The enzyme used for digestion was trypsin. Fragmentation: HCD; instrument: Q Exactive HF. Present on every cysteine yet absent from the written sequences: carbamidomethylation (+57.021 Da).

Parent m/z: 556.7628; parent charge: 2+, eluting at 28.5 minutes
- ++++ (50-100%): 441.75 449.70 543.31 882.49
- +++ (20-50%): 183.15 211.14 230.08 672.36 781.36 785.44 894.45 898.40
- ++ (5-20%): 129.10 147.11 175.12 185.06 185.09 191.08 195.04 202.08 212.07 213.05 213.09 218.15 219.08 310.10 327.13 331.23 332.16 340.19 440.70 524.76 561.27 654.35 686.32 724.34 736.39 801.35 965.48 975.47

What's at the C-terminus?
Arginine [R].

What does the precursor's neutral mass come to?
1111.511 Da, obtained as 2 × (m/z − 1.00728).

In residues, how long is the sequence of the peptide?
It has 9 residues.

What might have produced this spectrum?
M[+15.9949]ALGYEAWR
Confidence in the match: 99%

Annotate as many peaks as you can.
175.12 -> y1 | 191.08 -> a2 | 219.08 -> b2 | 332.16 -> b3 | 524.76 -> p-CH4SO++ | 561.27 -> y4 | 724.34 -> y5 | 781.36 -> y6 | 894.45 -> y7 | 965.48 -> y8